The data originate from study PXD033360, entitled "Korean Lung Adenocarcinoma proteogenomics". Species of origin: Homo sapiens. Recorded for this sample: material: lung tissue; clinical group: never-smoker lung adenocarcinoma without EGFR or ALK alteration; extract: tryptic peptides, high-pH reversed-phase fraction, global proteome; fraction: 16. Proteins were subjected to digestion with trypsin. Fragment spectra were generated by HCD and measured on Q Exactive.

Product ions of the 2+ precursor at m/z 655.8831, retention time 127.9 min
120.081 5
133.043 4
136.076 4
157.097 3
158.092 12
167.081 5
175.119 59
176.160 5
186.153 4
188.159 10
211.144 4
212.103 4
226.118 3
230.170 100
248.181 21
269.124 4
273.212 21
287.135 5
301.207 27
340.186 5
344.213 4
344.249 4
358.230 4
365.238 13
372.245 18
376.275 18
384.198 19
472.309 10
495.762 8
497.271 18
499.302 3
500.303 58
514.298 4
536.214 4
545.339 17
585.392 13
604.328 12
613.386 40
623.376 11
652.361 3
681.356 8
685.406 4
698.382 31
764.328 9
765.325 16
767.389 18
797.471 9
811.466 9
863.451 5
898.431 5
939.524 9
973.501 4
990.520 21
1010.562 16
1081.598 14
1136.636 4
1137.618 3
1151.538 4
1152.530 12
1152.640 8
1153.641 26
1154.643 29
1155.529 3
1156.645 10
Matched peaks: [(175.119, "y1 +R"), (514.298, "y4 +PLE"), (698.382, "y6 +PS"), (811.466, "y7 +I"), (939.524, "y8 +Q"), (1010.562, "y9 +A"), (301.207, "b1 +(+229.16)-A"), (372.245, "b2 +A"), (500.303, "b3 +Q"), (613.386, "b4 +I"), (797.471, "b6 +PS"), (158.092, "y1-NH3"), (287.135, "y2-NH3"), (497.271, "y4-NH3"), (681.356, "y6-NH3"), (273.212, "a1"), (344.249, "a2"), (472.309, "a3"), (585.392, "a4"), (211.144, "internal IP"), (340.186, "internal PLE"), (230.170, "tag ion")]
Candidate: (+229.16)-AAQIPSPLER, probability 0.99
Modifications: a TMT 6/10/11-plex tag on the N-terminus
Molecular formula: C55[13C]4H100N15[15N]O17
Calculated monoisotopic mass: 1309.7557 Da
Precursor error: -3.1 ppm
Source protein: Oxysterol-binding protein-related protein 3 (OSBPL3, Q9H4L5)
Protein positions: 572-581
Organism: Homo sapiens
Order not shown by the fragments: P5-S6, P7-E9